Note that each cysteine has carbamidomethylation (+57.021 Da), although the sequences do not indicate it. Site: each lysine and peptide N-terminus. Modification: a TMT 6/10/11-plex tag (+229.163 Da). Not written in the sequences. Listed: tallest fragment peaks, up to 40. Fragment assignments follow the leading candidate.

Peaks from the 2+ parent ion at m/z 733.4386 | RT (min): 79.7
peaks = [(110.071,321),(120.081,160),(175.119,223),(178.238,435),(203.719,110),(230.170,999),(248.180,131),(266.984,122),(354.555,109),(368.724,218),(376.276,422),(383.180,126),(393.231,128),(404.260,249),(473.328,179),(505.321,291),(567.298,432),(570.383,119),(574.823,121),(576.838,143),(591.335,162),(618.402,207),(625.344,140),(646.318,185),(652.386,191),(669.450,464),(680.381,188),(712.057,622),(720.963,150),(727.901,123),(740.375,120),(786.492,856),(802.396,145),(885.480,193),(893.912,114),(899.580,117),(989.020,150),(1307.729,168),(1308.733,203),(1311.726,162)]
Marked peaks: 230.170 is intact tag; 376.276 is y1; 393.231 is b1; 505.321 is y2; 567.298 is b3; 618.402 is y3; 652.386 is a4; 680.381 is b4; 786.492 is y5; 899.580 is y6
Proposed peptide: YSSIPAIEK (99%)
Precursor mass error: +2.2 ppm; Bond coverage: 6 of 8; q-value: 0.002; Protein: Dihydrouridine synthase 4 like (DUS4L, A0ABI7X7E3); Protein's organism: Felis catus; Order not fixed by the main ion series: P5-A6

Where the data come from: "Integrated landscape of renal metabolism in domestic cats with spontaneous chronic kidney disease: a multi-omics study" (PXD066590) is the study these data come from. The material is from Felis catus. Sample conditions: material: kidney medulla. Protein digestion was performed with trypsin. The spectra were recorded on Orbitrap Fusion Lumos.